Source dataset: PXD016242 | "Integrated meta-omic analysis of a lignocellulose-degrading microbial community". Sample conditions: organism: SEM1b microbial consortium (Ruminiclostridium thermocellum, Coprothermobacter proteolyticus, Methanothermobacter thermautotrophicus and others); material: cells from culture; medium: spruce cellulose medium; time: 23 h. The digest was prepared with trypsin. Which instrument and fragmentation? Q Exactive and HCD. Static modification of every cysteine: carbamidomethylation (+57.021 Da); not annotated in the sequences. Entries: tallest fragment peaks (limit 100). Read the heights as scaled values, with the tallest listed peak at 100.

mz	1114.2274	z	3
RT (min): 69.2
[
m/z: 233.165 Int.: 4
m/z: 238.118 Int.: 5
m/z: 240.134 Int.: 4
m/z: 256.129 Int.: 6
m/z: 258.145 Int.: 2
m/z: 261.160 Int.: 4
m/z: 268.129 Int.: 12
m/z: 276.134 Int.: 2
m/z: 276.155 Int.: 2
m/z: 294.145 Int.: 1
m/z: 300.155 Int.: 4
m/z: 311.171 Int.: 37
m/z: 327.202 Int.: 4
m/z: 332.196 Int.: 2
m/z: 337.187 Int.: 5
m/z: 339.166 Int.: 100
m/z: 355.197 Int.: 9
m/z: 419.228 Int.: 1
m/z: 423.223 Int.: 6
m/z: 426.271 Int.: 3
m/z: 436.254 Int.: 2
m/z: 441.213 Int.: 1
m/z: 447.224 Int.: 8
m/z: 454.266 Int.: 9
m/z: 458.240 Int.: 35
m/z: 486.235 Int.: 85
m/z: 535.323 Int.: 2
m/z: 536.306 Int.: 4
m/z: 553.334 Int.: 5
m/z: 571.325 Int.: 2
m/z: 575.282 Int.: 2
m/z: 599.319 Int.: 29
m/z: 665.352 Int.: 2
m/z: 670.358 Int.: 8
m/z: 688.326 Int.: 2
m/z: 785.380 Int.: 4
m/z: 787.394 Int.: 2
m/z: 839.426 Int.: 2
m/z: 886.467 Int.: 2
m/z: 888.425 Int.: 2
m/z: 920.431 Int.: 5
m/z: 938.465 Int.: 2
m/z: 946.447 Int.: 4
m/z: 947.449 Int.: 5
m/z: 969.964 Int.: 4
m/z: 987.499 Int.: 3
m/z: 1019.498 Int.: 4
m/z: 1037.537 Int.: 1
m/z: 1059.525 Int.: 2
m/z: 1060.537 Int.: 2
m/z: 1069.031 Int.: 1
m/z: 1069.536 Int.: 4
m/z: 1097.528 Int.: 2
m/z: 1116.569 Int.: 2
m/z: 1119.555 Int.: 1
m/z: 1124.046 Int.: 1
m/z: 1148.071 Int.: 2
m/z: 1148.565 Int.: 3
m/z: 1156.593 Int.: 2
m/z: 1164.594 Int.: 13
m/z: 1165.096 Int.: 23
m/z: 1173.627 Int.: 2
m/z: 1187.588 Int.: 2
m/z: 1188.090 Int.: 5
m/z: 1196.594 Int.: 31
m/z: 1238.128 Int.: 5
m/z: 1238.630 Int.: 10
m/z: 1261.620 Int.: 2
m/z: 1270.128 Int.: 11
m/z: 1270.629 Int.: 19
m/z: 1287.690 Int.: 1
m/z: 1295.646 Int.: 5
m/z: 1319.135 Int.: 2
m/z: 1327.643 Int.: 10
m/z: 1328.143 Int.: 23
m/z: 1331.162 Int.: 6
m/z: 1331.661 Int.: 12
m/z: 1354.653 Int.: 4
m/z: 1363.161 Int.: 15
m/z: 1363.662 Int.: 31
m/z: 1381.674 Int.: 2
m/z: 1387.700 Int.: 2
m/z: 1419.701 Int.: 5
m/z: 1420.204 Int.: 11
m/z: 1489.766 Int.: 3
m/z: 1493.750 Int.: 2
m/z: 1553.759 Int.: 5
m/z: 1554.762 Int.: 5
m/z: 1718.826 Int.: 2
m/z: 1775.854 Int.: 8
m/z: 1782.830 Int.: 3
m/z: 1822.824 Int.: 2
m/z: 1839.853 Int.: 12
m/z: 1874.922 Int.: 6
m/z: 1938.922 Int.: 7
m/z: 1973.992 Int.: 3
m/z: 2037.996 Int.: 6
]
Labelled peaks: 276.155 y2, 423.223 y3, 536.306 y4, 665.352 y5, 1097.528 y8, 1196.594 y9, 1381.674 y11, 1553.759 y13, 1782.830 y16, 1839.853 y17, 920.431 y17 2+, 1938.922 y18, 969.964 y18 2+, 2037.996 y19, 1019.498 y19 2+, 1069.031 y20 2+, 1119.555 y21 2+, 1148.071 y22 2+, 1270.128 y24 2+, 1327.643 y25 2+, 1363.161 y26 2+, 1419.701 y27 2+, 258.145 y2-H2O, 1363.662 y11-H2O, 1489.766 y13-CH4SO, 1718.826 y16-CH4SO, 1775.854 y17-CH4SO, 1822.824 y17-NH3, 888.425 y17-CH4SO 2+, 1874.922 y18-CH4SO, 1973.992 y19-CH4SO, 987.499 y19-CH4SO 2+, 1188.090 y23-NH3 2+, 1238.128 y24-CH4SO 2+, 1261.620 y24-NH3 2+, 1295.646 y25-CH4SO 2+, 1319.135 y25-NH3 2+, 1331.162 y26-CH4SO 2+, 1354.653 y26-NH3 2+, 1387.700 y27-CH4SO 2+, 268.129 b3-NH3, 339.166 b4-NH3, 486.235 b5-NH3, 599.319 b6-NH3, 670.358 b7-NH3, 785.380 b8-NH3, 233.165 int FL-CO, 238.118 int PGT-H2O, 256.129 int PGT, 261.160 int FL, 276.134 int GAF, 300.155 int LAD, 332.196 int AFL, 355.197 int PGTV, 447.224 int FLAD, 454.266 int PGTVV, 553.334 int PGTVVV, 1148.565 y22 2+ isotope, 1238.630 y24-CH4SO 2+ isotope, 1270.629 y24 2+ isotope, 1328.143 y25 2+ isotope, 1331.661 y26-CH4SO 2+ isotope, 1420.204 y27 2+ isotope, 1554.762 y13 isotope
ID: QVGAFLADFPGTVVVGGGDTANAVREM(ox)ELFEK 99%
Formula: C148H230N38O48S
Calculated mass: 3339.6445 Da
Explained intensity: 78%
Cleavages seen: 19 of 31
Protein: Phosphoglycerate kinase (pgk, B5Y8I0)
Location: 332-363
Residues whose order the peaks leave open: Q1-F5, F9-P10, G17-D19, T20-A21, N22-A23, R25-M27, E31-K32